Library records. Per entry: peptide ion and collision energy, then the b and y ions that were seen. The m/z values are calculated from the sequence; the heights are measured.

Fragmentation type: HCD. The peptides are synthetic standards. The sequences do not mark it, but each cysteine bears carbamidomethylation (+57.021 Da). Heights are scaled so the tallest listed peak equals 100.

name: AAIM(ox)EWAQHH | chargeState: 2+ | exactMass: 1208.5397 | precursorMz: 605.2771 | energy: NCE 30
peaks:
156.077 : 61 "y1"
256.166 : 46 "b3"
293.136 : 42 "y2"
403.201 : 27 "b4"
421.194 : 16 "y3"
477.698 : 80 "y7^2"
492.231 : 55 "y4"
532.244 : 16 "b5"
534.240 : 100 "y8^2"
569.759 : 40 "y9^2"
678.311 : 62 "y5"
789.360 : 26 "b7"
807.353 : 80 "y6"
954.389 : 75 "y7"
1067.473 : 15 "y8"

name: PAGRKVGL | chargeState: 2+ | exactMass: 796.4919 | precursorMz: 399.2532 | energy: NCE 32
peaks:
132.102 : 4 "y1"
169.097 : 8 "b2"
189.123 : 6 "y2"
255.661 : 2 "b5^2"
305.195 : 10 "b6^2"
333.706 : 5 "b7^2"
350.727 : 7 "y7^2"
382.220 : 3 "b4"
416.287 : 2 "y4"
510.315 : 7 "b5"
572.388 : 1 "y5"
609.383 : 4 "b6"
629.409 : 40 "y6"
666.405 : 3 "b7"
700.446 : 100 "y7"

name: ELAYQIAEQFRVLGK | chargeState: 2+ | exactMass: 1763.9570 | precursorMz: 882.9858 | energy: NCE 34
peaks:
147.113 : 7 "y1"
204.134 : 20 "y2"
243.134 : 34 "b2"
314.171 : 46 "b3"
317.218 : 9 "y3"
416.287 : 4 "y4"
477.234 : 9 "b4"
572.388 : 10 "y5"
580.843 : 4 "y10^2"
605.293 : 13 "b5"
644.872 : 6 "y11^2"
675.346 : 3 "b11^2"
718.377 : 5 "b6"
719.456 : 15 "y6"
726.404 : 15 "y12^2"
761.922 : 12 "y13^2"
818.464 : 4 "y14^2"
847.515 : 20 "y7"
976.557 : 36 "y8"
1047.595 : 100 "y9"
1160.679 : 63 "y10"
1288.737 : 34 "y11"
1349.685 : 3 "b11"
1448.753 : 3 "b12"
1451.801 : 13 "y12"
1522.838 : 7 "y13"
1561.837 : 3 "b13"

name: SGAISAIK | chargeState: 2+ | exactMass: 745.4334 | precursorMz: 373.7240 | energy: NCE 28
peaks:
145.061 : 86 "b2"
147.113 : 30 "y1"
216.098 : 45 "b3"
260.197 : 23 "y2"
266.179 : 6 "y5^2"
301.697 : 3 "y6^2"
329.182 : 6 "b4"
331.234 : 14 "y3"
418.266 : 100 "y4"
487.251 : 3 "b6"
531.350 : 84 "y5"
602.387 : 84 "y6"
659.409 : 77 "y7"